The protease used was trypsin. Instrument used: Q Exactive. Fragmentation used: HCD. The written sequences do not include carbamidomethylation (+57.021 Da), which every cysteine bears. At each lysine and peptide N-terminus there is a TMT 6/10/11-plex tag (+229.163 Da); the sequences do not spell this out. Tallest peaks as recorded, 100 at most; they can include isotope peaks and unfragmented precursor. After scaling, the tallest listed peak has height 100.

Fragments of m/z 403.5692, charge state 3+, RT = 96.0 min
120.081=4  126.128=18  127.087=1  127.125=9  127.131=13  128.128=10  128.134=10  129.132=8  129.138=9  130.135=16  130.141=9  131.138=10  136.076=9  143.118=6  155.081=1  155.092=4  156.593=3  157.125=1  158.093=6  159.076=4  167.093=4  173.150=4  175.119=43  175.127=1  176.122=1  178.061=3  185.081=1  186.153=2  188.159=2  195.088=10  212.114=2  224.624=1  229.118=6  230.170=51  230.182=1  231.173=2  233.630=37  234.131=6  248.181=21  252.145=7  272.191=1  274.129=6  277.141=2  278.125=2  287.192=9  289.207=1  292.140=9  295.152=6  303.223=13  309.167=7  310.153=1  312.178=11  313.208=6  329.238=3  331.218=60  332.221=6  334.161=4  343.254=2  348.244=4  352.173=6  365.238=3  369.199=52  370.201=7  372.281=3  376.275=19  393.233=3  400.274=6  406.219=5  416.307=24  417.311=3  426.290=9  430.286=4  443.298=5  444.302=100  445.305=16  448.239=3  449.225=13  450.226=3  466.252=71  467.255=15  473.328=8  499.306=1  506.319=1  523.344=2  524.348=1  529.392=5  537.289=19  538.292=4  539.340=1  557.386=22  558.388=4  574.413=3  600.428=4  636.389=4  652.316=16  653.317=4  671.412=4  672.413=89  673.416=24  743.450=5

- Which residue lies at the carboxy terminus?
  Residue: arginine (R).

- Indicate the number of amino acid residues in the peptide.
  Number of residues: 9.

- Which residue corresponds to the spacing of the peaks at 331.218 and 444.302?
  With a residue mass of 113.084, leucine or isoleucine (L/I) matches the gap of 113.084.

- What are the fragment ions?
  {"175.119": "y1", "312.178": "y2", "156.593": "y2²⁺", "369.199": "y3", "466.252": "y4", "233.630": "y4²⁺", "537.289": "y5", "652.316": "y6", "331.218": "b1", "444.302": "b2", "557.386": "b3", "672.413": "b4", "743.450": "b5", "158.093": "y1-NH3", "295.152": "y2-NH3", "352.173": "y3-NH3", "448.239": "y4-H2O", "449.225": "y4-NH3", "426.290": "b2-H2O", "303.223": "a1", "416.307": "a2", "529.392": "a3", "127.087": "internal PG-CO", "155.081": "internal PG", "167.093": "internal GH-CO", "195.088": "internal GH", "229.118": "internal ID", "292.140": "internal PGH", "230.170": "intact tag", "126.128": "reporter", "127.125": "reporter", "127.131": "reporter", "128.128": "reporter", "128.134": "reporter", "129.132": "reporter", "129.138": "reporter", "130.135": "reporter", "130.141": "reporter", "131.138": "reporter", "176.122": "y1+i", "231.173": "intact tag+i", "234.131": "y4²⁺+i", "332.221": "b1+i", "370.201": "y3+i", "417.311": "a2+i", "445.305": "b2+i", "450.226": "y4-NH3+i", "467.255": "y4+i", "538.292": "y5+i", "558.388": "b3+i", "653.317": "y6+i", "673.416": "b4+i"}

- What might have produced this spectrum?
  TIIDAPGHR (very strong)

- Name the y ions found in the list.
  y1, y2, y3, y4, y5 and y6.

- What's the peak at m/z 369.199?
  The peak at m/z 369.199 comes from y3, that is, the last 3 residues (GHR), charge 1+.